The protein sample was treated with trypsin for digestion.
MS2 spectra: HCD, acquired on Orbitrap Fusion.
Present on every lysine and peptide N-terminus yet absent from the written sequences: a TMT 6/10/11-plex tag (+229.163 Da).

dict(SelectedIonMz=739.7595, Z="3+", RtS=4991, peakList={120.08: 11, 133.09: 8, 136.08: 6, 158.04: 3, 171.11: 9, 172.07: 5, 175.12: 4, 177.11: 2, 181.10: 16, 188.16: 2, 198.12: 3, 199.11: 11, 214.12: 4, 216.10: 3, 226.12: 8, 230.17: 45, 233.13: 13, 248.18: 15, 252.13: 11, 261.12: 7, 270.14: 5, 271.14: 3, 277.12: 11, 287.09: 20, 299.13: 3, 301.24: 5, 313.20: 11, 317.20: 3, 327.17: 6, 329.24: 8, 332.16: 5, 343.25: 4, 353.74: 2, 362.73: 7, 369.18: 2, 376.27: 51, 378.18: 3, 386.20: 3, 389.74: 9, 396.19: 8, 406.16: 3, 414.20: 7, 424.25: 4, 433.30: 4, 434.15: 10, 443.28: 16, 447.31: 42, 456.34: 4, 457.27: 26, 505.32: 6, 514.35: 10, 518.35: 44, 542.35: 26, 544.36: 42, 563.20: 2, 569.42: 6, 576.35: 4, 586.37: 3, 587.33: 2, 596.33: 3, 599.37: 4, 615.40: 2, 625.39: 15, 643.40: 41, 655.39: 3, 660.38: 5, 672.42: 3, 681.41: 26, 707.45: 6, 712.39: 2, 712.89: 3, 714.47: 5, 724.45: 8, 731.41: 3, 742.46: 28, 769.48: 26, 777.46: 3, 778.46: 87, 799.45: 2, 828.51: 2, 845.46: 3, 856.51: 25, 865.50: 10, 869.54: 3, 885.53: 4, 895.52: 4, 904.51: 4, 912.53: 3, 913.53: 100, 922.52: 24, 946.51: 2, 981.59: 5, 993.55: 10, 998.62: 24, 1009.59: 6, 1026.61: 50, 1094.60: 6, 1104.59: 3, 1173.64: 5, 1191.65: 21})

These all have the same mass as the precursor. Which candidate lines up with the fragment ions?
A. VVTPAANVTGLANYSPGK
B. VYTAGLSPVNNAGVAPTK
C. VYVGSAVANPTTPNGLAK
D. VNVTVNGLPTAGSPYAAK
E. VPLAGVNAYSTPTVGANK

D
Matched b and y ions: 4 for A, 2 for B, 4 for C, 20 for D and 2 for E.

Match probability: 0.99
Fragment matches:
m/z 376.27: y1
m/z 447.31: y2
m/z 518.35: y3
m/z 681.41: y4
m/z 778.46: y5
m/z 389.74: y5++
m/z 865.50: y6
m/z 922.52: y7
m/z 993.55: y8
m/z 1094.60: y9
m/z 1191.65: y10
m/z 596.33: y10++
m/z 329.24: b1
m/z 443.28: b2
m/z 542.35: b3
m/z 643.40: b4
m/z 742.46: b5
m/z 856.51: b6
m/z 913.53: b7
m/z 1026.61: b8
m/z 424.25: y6-H2O++
m/z 904.51: y7-H2O
m/z 1173.64: y10-H2O
m/z 587.33: y10-H2O++
m/z 625.39: b4-H2O
m/z 724.45: b5-H2O
m/z 895.52: b7-H2O
m/z 1009.59: b8-NH3
m/z 301.24: a1
m/z 514.35: a3
m/z 615.40: a4
m/z 714.47: a5
m/z 828.51: a6
m/z 885.53: a7
m/z 998.62: a8
m/z 171.11: GL internal
m/z 172.07: NG internal
m/z 181.10: PT-H2O internal
m/z 199.11: PT internal
m/z 214.12: NV internal
m/z 216.10: AGS internal
m/z 233.13: PY-CO internal
m/z 252.13: PTA-H2O internal
m/z 261.12: PY internal
m/z 270.14: PTA internal
m/z 271.14: VNG internal
m/z 327.17: PTAG internal
m/z 332.16: PYA internal
m/z 414.20: PTAGS internal
m/z 136.08: Y immonium
m/z 230.17: cleaved tag